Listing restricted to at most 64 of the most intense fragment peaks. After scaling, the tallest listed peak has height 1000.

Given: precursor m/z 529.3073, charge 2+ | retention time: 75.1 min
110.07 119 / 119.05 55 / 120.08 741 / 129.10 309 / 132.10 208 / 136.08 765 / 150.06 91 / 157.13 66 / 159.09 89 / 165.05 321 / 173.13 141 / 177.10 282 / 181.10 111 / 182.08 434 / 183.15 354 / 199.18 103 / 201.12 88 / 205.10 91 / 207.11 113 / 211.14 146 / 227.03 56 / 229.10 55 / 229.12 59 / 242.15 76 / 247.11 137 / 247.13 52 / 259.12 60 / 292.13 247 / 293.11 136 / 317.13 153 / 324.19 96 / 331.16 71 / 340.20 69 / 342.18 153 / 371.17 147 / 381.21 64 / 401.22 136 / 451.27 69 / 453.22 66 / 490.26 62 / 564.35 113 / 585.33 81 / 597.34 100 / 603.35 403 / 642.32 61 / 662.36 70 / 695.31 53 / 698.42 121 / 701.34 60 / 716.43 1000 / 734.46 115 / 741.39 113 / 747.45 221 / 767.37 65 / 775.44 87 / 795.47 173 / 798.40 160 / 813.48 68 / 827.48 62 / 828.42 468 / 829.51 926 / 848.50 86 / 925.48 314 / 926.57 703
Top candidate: MPLLSRLDL (99%)
Modifications: none; Formula: C47H84N12O13S; Matched intensity: 31%; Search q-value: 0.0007; Organism: Homo sapiens; Observed mass: 1056.600 Da; Stretches of unproven order: S5-L7
Fragment matches:
110.07 119 = unassigned / 119.05 55 = unassigned / 120.08 741 = unassigned / 129.10 309 = unassigned / 132.10 208 = y1 / 136.08 765 = unassigned / 150.06 91 = unassigned / 157.13 66 = unassigned / 159.09 89 = unassigned / 165.05 321 = unassigned / 173.13 141 = unassigned / 177.10 282 = unassigned / 181.10 111 = unassigned / 182.08 434 = unassigned / 183.15 354 = unassigned / 199.18 103 = unassigned / 201.12 88 = unassigned / 205.10 91 = unassigned / 207.11 113 = unassigned / 211.14 146 = unassigned / 227.03 56 = unassigned / 229.10 55 = b2 / 229.12 59 = y2-H2O / 242.15 76 = unassigned / 247.11 137 = unassigned / 247.13 52 = y2 / 259.12 60 = unassigned / 292.13 247 = unassigned / 293.11 136 = unassigned / 317.13 153 = unassigned / 324.19 96 = unassigned / 331.16 71 = unassigned / 340.20 69 = unassigned / 342.18 153 = b3 / 371.17 147 = unassigned / 381.21 64 = unassigned / 401.22 136 = unassigned / 451.27 69 = unassigned / 453.22 66 = unassigned / 490.26 62 = unassigned / 564.35 113 = unassigned / 585.33 81 = y5-H2O / 597.34 100 = unassigned / 603.35 403 = y5 / 642.32 61 = unassigned / 662.36 70 = unassigned / 695.31 53 = unassigned / 698.42 121 = y6-H2O / 701.34 60 = unassigned / 716.43 1000 = y6 / 734.46 115 = unassigned / 741.39 113 = unassigned / 747.45 221 = unassigned / 767.37 65 = unassigned / 775.44 87 = unassigned / 795.47 173 = unassigned / 798.40 160 = unassigned / 813.48 68 = unassigned / 827.48 62 = unassigned / 828.42 468 = unassigned / 829.51 926 = y7 / 848.50 86 = unassigned / 925.48 314 = unassigned / 926.57 703 = y8

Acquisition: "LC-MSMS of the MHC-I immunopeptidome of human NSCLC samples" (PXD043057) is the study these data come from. The specimen is from Homo sapiens. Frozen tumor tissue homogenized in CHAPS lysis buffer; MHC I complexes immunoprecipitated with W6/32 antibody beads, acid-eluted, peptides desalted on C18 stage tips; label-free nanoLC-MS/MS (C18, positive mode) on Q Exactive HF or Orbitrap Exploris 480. Experimental condition: material: lung tumor tissue; clinical group: non-small cell lung carcinoma; extract: MHC class I immunoprecipitation (W6/32), eluted peptides. Protease treatment was omitted before the peptides were measured.